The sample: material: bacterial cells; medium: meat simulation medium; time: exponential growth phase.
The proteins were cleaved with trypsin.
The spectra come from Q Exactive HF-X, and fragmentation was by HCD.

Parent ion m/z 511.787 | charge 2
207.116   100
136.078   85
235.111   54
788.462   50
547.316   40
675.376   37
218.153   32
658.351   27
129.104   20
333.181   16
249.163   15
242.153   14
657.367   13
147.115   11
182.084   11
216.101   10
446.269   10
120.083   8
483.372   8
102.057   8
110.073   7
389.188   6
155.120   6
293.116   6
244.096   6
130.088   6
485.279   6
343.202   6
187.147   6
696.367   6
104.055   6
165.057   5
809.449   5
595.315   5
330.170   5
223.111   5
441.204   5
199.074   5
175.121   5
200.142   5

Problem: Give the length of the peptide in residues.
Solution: 9 residues in total.

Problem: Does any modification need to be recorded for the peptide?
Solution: No modification to report.

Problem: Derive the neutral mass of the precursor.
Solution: Neutral mass: 1021.559 Da; formula: (m/z − 1.00728) × 2.

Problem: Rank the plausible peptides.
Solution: AYIQTLDAK
ID confidence: confident, 99%
Alternative assignments: none in contention

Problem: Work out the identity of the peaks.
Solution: y1-H2O at 129.104, y1-NH3 at 130.088, Y immonium at 136.078, y1 at 147.115, y2-H2O at 200.142, a2 at 207.116, y2 at 218.153, b2 at 235.111, int. IQ at 242.153, int. TLD at 330.170, y3 at 333.181, int. IQT at 343.202, y4 at 446.269, y5 at 547.316, y6-H2O at 657.367, y6-NH3 at 658.351, y6 at 675.376, y7 at 788.462

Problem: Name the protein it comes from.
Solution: Exodeoxyribonuclease III (xth, A0AB35G034, Leuconostoc gelidum), residues 148 to 156 (not unique: other genes encoding it, 1).

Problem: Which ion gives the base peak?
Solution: Identity of m/z 207.116: a2 - the first 2 residues (AY), charge 1+, minus CO.